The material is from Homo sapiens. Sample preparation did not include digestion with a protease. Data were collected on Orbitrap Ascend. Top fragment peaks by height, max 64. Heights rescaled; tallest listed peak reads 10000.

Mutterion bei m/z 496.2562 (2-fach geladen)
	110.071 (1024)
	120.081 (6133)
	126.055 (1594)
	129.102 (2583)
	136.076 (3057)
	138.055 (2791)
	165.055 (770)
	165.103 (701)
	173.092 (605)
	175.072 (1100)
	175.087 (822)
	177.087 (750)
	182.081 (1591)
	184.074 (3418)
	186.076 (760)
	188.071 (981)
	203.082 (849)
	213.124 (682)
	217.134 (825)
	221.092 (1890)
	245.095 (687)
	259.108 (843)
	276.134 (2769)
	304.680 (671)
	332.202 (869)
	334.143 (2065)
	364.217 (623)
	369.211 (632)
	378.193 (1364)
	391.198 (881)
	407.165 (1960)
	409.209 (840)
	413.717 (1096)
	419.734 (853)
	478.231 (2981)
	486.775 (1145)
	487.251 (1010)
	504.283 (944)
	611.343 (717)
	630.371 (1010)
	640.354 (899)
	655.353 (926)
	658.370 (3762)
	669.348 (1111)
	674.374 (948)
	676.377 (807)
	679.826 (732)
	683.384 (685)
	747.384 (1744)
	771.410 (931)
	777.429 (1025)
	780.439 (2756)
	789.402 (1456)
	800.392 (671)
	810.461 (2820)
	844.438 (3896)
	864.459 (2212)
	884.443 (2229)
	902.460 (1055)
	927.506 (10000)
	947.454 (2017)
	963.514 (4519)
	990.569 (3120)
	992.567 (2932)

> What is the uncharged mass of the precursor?
Mass (neutral) 990.498 Da, computed as (m/z − 1.00728) × 2.

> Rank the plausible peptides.
FPVRGTPM(+15.99)A
Posterior probability: 0.98
Not ruled out: none close

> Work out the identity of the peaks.
120.081 = imm(F), 173.092 = y2-64, 217.134 = a2, 334.143 = y3, 369.211 = b7-18^2, 413.717 = y8-18^2, 487.251 = precursor-18^2, 630.371 = a6, 640.354 = b6-18, 658.370 = b6, 683.384 = y7-64, 747.384 = y7, 780.439 = y8-64, 844.438 = y8, 884.443 = b8-18, 902.460 = b8

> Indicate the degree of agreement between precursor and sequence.
Taking 496.2551 as the calculated m/z, the error equals +2.2 ppm.

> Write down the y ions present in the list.
y3, y7 and y8.

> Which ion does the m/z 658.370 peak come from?
m/z 658.370: b6, the first 6 residues (FPVRGT), charge 1+.